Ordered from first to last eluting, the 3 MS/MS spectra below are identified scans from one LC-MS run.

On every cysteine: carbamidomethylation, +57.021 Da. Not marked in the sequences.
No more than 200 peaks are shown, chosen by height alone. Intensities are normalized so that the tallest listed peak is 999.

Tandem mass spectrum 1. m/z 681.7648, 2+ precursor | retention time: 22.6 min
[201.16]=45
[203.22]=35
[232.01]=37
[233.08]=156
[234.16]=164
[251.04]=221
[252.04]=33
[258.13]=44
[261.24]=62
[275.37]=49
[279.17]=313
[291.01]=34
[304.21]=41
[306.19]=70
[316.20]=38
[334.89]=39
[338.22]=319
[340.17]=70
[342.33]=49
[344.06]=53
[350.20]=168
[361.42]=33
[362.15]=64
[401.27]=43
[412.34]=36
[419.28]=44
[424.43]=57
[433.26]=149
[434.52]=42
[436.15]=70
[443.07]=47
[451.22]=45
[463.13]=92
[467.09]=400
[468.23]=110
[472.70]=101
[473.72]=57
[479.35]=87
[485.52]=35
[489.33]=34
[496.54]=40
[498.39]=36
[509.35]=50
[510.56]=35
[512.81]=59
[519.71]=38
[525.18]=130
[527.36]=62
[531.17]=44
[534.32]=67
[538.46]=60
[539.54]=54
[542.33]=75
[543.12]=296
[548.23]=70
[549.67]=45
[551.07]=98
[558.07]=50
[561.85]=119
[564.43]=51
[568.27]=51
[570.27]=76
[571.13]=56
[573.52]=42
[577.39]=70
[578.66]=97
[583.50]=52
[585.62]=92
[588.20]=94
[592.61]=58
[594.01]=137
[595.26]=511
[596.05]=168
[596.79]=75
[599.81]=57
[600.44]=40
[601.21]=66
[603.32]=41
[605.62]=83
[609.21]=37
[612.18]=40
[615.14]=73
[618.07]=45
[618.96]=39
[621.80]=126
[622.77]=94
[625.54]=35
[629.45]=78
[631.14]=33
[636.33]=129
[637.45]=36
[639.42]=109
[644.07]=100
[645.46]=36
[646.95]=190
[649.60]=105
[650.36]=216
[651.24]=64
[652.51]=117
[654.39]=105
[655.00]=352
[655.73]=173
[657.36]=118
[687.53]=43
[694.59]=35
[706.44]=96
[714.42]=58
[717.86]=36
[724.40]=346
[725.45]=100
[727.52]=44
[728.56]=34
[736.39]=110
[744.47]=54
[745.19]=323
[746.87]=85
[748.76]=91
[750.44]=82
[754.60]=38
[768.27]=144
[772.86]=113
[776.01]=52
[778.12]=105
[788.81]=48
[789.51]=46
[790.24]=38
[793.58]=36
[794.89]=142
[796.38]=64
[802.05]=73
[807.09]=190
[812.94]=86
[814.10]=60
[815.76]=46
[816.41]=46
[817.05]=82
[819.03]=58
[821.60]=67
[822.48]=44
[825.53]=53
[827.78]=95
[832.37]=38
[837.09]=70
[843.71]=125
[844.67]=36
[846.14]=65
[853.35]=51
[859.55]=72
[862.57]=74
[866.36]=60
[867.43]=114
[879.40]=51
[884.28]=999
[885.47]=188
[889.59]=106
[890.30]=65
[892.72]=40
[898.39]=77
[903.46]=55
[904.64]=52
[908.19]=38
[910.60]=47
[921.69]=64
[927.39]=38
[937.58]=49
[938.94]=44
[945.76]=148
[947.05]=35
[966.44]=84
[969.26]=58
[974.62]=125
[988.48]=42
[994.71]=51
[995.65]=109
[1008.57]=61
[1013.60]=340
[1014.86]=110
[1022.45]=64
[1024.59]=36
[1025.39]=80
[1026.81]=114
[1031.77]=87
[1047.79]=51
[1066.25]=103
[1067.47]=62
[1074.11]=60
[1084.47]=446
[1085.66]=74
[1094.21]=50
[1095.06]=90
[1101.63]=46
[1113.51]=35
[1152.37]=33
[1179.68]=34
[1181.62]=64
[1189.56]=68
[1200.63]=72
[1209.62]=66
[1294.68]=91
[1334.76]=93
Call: YDAECEQEYR (99%)
Precursor mass error: -3.2 ppm; Protein: Vitellogenin-2 (VTG2, P02845); Position in protein: 1722-1731
Explained peaks: 338.22 -> y2, 467.09 -> y3, 595.26 -> y4, 724.40 -> y5, 884.28 -> y6, 1013.60 -> y7, 1084.47 -> y8, 279.17 -> b2, 350.20 -> b3, 479.35 -> b4, 768.27 -> b6, 1025.39 -> b8, 866.36 -> y6-H2O, 251.04 -> a2, 451.22 -> a4, 468.23 -> y3 isotope, 725.45 -> y5 isotope, 885.47 -> y6 isotope, 1085.66 -> y8 isotope

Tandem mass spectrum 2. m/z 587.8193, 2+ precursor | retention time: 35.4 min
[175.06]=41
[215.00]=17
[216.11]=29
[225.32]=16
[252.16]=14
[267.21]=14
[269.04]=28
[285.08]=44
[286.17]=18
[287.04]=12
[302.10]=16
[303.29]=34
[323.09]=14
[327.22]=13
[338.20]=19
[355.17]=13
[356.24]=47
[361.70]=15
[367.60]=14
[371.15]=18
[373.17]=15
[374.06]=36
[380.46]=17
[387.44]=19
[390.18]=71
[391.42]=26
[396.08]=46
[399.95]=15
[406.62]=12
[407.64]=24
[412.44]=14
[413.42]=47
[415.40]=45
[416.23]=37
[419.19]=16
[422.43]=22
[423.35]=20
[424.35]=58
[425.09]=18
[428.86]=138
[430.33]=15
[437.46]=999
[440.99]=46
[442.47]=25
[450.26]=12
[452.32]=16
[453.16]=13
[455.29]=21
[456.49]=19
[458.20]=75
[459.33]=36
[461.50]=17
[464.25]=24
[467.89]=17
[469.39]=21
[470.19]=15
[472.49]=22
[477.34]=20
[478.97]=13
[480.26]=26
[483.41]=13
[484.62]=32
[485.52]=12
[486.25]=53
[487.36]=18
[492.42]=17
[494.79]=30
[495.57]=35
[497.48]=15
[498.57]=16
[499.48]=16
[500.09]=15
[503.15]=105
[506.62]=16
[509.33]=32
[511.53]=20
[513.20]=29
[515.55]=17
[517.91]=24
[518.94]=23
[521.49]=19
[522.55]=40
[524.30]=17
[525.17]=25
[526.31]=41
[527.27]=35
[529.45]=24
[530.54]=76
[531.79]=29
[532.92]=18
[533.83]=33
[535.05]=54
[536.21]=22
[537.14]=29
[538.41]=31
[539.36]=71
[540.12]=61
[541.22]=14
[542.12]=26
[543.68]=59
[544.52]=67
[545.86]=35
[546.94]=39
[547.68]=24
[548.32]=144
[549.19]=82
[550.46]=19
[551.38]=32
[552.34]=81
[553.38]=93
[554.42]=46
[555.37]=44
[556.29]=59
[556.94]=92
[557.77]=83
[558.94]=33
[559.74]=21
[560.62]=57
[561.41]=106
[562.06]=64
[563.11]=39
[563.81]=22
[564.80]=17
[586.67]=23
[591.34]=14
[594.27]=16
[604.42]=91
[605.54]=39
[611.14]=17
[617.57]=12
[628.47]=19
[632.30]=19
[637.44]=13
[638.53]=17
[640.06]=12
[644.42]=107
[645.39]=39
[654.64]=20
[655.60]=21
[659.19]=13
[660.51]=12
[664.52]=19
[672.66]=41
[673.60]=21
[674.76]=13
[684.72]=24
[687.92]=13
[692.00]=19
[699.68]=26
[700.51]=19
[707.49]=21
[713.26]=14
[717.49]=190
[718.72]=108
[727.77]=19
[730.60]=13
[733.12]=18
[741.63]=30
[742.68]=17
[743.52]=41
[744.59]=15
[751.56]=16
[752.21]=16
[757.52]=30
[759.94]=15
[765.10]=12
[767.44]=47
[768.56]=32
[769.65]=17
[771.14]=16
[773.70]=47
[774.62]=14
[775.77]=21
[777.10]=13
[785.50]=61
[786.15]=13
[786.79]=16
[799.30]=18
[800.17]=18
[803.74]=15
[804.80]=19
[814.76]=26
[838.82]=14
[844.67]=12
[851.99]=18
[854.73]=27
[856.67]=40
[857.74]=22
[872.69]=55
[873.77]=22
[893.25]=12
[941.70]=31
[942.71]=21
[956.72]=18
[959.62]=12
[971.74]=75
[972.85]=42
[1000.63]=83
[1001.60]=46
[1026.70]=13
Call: WDRLTLSQR (99%)
Precursor mass error: -1.2 ppm; Protein: Metalloproteinase inhibitor 3 (TIMP3, P26652); Position in protein: 125-133
Explained peaks: 303.29 -> y2, 390.18 -> y3, 503.15 -> y4, 604.42 -> y5, 717.49 -> y6, 437.46 -> y7^2, 458.20 -> b3, 785.50 -> b6, 1000.63 -> b8, 553.38 -> b4-H2O, 767.44 -> b6-H2O, 644.42 -> a5, 605.54 -> y5 isotope, 1001.60 -> b8 isotope

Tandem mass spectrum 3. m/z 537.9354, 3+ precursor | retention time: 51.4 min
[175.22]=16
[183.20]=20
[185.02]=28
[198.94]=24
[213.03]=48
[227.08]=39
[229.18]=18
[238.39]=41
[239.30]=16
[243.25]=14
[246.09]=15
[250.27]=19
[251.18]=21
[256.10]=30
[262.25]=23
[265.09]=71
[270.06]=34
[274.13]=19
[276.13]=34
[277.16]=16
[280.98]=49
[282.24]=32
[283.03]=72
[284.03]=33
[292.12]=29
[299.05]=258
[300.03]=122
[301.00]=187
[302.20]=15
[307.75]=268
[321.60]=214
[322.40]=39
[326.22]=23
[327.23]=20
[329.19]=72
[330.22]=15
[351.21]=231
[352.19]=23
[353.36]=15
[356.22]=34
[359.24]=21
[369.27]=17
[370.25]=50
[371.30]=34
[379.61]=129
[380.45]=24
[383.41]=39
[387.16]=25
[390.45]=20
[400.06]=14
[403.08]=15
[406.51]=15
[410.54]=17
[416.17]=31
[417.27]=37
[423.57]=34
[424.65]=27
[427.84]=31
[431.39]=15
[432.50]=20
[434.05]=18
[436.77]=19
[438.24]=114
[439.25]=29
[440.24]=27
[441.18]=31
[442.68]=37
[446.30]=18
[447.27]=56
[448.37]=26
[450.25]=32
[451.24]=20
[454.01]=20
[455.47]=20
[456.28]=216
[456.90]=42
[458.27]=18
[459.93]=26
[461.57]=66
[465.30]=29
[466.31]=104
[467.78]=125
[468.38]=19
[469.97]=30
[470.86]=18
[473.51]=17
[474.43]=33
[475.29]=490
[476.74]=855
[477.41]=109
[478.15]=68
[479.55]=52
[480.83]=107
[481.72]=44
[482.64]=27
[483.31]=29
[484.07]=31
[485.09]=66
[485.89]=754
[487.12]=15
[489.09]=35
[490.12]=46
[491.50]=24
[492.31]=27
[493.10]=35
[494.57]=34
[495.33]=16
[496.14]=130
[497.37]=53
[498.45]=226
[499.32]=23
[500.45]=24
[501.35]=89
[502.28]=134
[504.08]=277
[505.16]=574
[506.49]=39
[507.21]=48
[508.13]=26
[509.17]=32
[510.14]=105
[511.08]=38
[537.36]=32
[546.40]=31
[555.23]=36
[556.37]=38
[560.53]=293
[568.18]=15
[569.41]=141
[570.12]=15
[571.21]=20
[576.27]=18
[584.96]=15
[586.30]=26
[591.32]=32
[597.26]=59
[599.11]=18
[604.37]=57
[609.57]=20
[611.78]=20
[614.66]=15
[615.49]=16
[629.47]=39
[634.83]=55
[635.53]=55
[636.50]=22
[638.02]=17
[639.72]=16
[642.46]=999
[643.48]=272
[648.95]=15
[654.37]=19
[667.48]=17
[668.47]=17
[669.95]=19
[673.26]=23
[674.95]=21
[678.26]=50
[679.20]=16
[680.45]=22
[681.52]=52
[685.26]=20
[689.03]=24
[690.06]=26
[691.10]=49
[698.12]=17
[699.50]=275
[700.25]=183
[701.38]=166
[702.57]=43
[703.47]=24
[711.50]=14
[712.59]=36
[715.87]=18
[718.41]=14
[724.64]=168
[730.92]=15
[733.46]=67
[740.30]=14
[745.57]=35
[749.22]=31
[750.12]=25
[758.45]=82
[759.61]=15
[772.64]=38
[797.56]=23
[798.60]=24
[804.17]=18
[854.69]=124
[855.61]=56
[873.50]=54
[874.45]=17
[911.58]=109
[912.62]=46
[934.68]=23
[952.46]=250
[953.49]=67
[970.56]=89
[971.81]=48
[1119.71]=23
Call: VRLCLPDGPEPCAK (99%)
Precursor mass error: -4.0 ppm
Explained peaks: 475.29 -> y4, 604.37 -> y5, 758.45 -> y7, 379.61 -> y7^2, 873.50 -> y8, 970.56 -> y9, 485.89 -> y9^2, 642.46 -> b5, 321.60 -> b5^2, 854.69 -> b7, 911.58 -> b8, 456.28 -> b8^2, 569.41 -> b10^2, 952.46 -> y9-H2O, 476.74 -> y9-H2O^2, 560.53 -> b10-H2O^2, 724.64 -> b13-H2O^2, 501.35 -> a4, 351.21 -> b3-H2O or y6^2, 505.16 -> b9^2 or y13^3, 643.48 -> b5 isotope, 759.61 -> y7 isotope, 855.61 -> b7 isotope, 874.45 -> y8 isotope, 912.62 -> b8 isotope, 953.49 -> y9-H2O isotope

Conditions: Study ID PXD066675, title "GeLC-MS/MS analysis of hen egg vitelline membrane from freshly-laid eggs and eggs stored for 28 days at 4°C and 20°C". Source species: Gallus gallus. The study asks how the proteome of the hen egg vitelline membrane changes during 28 days of egg storage at 4 °C and at 20 °C. Membranes from freshly laid eggs and from stored eggs were pooled (six pools of four eggs per condition) and analysed by label-free GeLC-MS/MS in technical triplicate. Sample conditions: strain: Lohmann Tradition laying hens; material: egg vitelline membrane; time: 28 days storage; treatment: storage at 20 °C. The digesting enzyme was trypsin. MS used: LTQ Orbitrap Velos. Fragment m/z values are accurate only to about 0.5.